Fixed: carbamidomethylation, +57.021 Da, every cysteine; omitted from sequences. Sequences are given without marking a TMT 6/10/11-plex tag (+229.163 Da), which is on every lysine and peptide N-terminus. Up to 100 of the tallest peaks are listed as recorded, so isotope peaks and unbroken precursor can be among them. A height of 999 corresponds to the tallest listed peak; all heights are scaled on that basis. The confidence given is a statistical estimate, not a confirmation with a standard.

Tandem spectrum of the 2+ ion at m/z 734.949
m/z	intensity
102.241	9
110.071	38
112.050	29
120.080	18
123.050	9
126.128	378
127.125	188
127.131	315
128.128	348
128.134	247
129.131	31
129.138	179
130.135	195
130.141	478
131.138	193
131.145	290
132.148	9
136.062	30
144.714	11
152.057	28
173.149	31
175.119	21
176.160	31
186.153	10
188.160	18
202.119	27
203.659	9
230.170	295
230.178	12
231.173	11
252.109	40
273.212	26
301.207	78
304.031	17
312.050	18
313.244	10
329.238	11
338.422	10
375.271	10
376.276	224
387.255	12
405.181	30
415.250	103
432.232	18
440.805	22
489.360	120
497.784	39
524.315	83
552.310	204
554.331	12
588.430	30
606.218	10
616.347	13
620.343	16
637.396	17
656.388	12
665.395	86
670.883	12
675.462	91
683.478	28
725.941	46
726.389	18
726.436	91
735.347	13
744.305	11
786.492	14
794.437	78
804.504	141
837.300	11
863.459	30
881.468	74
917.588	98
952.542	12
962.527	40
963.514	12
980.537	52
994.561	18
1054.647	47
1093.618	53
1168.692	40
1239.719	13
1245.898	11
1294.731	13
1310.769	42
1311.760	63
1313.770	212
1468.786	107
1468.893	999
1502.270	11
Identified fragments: 376.276 = y1 +K, 489.360 = y2 +I, 588.430 = y3 +V, 675.462 = y4 +S, 804.504 = y5 +E, 917.588 = y6 +I, 1054.647 = y7 +H, 1168.692 = y8 +N, 301.207 = b1 +A, 415.250 = b2 +N, 552.310 = b3 +H, 665.395 = b4 +I, 794.437 = b5 +E, 881.468 = b6 +S, 980.537 = b7 +V, 1093.618 = b8 +I, 786.492 = y5-H2O, 863.459 = b6-H2O, 432.232 = b6-H2O²⁺, 962.527 = b7-H2O, 963.514 = b7-NH3, 273.212 = a1, 387.255 = a2, 524.315 = a3, 637.396 = a4, 952.542 = a7, 725.941 = precursor-H2O²⁺, 726.436 = precursor-NH3²⁺, 1468.893 = precursor, 252.109 = int NH, 110.071 = H immonium, 230.170 = tag ion, 126.128 = reporter, 127.125 = reporter, 127.131 = reporter, 128.128 = reporter, 128.134 = reporter, 129.131 = reporter, 129.138 = reporter, 130.135 = reporter, 130.141 = reporter, 131.138 = reporter, 131.145 = reporter, 132.148 = reporter isotope, 231.173 = tag ion isotope
Proposed sequence: ANHIESVIK 99%
Modifications: only the fixed ones
Matched intensity: 85%
Backbone bonds with an ion: 8 of 8
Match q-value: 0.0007
Taxon: Homo sapiens
Precursor neutral mass: 1467.883 Da
Order taken from the database: none

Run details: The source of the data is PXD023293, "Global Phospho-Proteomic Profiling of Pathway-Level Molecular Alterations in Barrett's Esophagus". The sample is from Homo sapiens. Sample details: material: esophageal biopsy; multiplexed: Barrett's esophagus, paired adjacent normal and non-Barrett's control biopsies. The peptides come from proteins digested with trypsin. Instrument: Q Exactive HF-X. Fragments with a clear isotope pattern were recalculated as singly charged ions.